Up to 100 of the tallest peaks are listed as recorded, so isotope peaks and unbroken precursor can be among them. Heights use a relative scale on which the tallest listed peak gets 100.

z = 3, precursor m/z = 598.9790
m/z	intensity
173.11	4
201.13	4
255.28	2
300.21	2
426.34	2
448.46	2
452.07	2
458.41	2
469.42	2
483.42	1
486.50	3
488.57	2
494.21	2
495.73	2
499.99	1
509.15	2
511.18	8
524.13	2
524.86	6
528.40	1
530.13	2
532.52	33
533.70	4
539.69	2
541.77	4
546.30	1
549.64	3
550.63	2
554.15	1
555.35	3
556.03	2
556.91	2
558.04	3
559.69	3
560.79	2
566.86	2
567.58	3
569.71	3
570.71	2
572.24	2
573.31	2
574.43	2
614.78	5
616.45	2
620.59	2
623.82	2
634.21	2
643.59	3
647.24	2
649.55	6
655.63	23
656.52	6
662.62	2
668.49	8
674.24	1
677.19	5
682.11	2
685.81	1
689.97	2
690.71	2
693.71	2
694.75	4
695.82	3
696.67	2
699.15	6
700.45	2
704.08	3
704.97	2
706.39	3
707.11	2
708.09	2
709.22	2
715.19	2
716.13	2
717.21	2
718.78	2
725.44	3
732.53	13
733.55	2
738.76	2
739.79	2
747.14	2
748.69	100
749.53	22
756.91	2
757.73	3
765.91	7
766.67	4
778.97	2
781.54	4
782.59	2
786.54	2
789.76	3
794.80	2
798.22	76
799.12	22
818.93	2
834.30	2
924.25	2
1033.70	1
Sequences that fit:
1) SLVWDQAENRLHAQK	fairly confident
Explained intensity: 46%; Cleavages seen: 4 of 14; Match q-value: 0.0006; Source protein: Ornithine carbamoyltransferase (argF, A0A8T5C211); Stretches of unproven order: S1-L2, D5-H12, A13-K15
Peak identities: 655.63 y11 2+; 748.69 y12 2+; 798.22 y13 2+; 532.52 y13 3+; 201.13 b2; 725.44 b12 2+; 173.11 a2

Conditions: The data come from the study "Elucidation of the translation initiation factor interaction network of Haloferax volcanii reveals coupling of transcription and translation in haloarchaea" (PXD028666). The origin of the sample is Haloferax volcanii. Sample conditions: material: cytoplasmic extract, nickel affinity eluate; extract: His6-tag co-affinity isolation, tryptic digest. Protease: trypsin. Instrument used: LTQ Orbitrap Velos. Fragmentation used: CID. Fragment masses are of low resolution, good to about 0.5 m/z.